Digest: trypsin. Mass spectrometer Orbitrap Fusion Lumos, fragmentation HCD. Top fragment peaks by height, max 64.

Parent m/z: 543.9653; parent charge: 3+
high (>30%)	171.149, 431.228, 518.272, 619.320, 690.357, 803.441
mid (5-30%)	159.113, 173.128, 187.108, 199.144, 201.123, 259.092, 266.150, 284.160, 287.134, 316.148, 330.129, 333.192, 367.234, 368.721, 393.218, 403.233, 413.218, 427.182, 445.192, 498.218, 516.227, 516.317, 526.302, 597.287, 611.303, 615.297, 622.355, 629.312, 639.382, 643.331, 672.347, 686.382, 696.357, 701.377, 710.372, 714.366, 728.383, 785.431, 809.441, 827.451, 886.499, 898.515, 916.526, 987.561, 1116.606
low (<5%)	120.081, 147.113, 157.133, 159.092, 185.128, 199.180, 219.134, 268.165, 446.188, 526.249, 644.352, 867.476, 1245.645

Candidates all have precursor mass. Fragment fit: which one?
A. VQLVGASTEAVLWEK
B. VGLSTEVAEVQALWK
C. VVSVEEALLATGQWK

Chosen: C (VVSVEEALLATGQWK). Matching b and y ions: 1 for A, 3 for B and 14 for C.

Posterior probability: 0.99
What each peak is:
147.11	y1
157.13	int(AL-CO)
159.09	immonium W
159.11	int(VS-CO)
171.15	a2
185.13	int(AL)
187.11	int(VS)
199.14	b2
259.09	int(EE)
268.17	b3-H2O
287.13	int(TGQ)
316.15	int(SVE)
330.13	int(EEA)
333.19	y2
367.23	b4-H2O
393.22	y7-H2O²⁺
445.19	int(SVEE)
518.27	y4
619.32	y5
643.33	b6
672.35	y6-H2O
690.36	y6
696.36	b7-H2O
714.37	b7
785.43	y7-H2O
803.44	y7
809.44	b8-H2O
827.45	b8
898.52	y8-H2O
916.53	y8
987.56	y9
1116.61	y10
1245.65	y11